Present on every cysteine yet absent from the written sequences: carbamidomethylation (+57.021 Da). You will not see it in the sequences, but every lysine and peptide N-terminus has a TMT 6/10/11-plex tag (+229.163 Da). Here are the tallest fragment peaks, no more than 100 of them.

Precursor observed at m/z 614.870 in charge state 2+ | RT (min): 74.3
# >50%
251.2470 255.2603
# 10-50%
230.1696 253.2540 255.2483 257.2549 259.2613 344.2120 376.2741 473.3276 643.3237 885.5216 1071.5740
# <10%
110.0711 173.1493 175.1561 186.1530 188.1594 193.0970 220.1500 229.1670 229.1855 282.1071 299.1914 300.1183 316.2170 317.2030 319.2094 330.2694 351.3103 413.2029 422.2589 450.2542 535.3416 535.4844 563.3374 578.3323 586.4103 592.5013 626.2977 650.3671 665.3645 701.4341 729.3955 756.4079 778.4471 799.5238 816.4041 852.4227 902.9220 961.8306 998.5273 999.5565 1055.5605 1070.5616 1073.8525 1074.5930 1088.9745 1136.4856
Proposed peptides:
  NPSDLPK [0.98]
Formula: C49[13C]8H95N11[15N]2O16; Theoretical neutral mass: 1227.7229 Da; Explained intensity: 33%; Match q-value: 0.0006; Species: Mytilus galloprovincialis; Precursor neutral mass: 1227.725 Da
Fragment annotation:
- 230.1696: whole tag
- 643.3237: b4
- 473.3276: y2
- 344.2120: b1
- 376.2741: y1
- 885.5216: y6
- 316.2170: a1
- 300.1183: internal PSD
- 586.4103: y3
- 756.4079: b5
- 701.4341: y4
- 413.2029: internal PSDL
- 282.1071: internal PSD-H2O
- 626.2977: b4-NH3

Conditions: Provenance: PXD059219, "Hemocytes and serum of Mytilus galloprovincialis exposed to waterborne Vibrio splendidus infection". Organism: Mytilus galloprovincialis. The sample: run type: fraction series; material: hemocytes; tmt mix: 5 control and 5 Vibrio splendidus infected pools; fraction: high pH fraction 5. Protease for the digest: trypsin. The mass spectrometer used for acquisition was LTQ Orbitrap Elite.